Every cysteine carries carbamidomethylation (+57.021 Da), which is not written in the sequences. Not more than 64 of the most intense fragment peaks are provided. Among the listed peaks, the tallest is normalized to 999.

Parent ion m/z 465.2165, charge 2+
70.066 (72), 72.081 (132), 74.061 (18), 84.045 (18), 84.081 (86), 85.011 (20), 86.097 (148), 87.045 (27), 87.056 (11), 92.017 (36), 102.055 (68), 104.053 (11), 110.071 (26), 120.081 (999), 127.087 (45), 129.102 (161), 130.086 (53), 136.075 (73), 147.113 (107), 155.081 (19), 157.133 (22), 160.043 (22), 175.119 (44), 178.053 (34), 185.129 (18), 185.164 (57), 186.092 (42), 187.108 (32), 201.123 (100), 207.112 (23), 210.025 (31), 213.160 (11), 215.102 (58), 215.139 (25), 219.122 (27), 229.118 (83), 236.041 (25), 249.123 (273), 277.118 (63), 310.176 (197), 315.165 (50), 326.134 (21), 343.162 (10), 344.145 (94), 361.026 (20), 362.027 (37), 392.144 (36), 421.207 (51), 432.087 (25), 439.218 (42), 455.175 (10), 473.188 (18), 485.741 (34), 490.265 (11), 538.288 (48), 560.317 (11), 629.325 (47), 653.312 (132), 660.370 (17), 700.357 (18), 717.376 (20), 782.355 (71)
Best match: FEDVEYK 99%
Modifications: none; Theoretical neutral mass: 928.4178 Da; Intensity explained: 73%; Backbone bonds with an ion: 6 of 6; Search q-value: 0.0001; Precursor neutral mass: 928.418 Da; Residues whose order the peaks leave open: none
Matched peaks: 72.081 -> immonium V | 84.045 -> immonium E-H2O | 84.081 -> immonium K-NH3 | 102.055 -> immonium E | 120.081 -> immonium F | 129.102 -> y1-H2O | 130.086 -> y1-NH3 | 136.075 -> immonium Y | 147.113 -> y1 | 187.108 -> internal DV-CO | 201.123 -> internal VE-CO | 215.102 -> internal DV | 229.118 -> internal VE | 249.123 -> a2 | 277.118 -> b2 | 310.176 -> y2 | 326.134 -> internal EDV-H2O | 344.145 -> internal EDV | 392.144 -> b3 | 421.207 -> y3-H2O | 439.218 -> y3 | 473.188 -> internal EDVE | 538.288 -> y4 | 653.312 -> y5 | 782.355 -> y6

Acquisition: The sample comes from Arabidopsis thaliana. Experimental condition: strain: Col-0; material: flower buds. The protease used was trypsin. The data come from Q Exactive.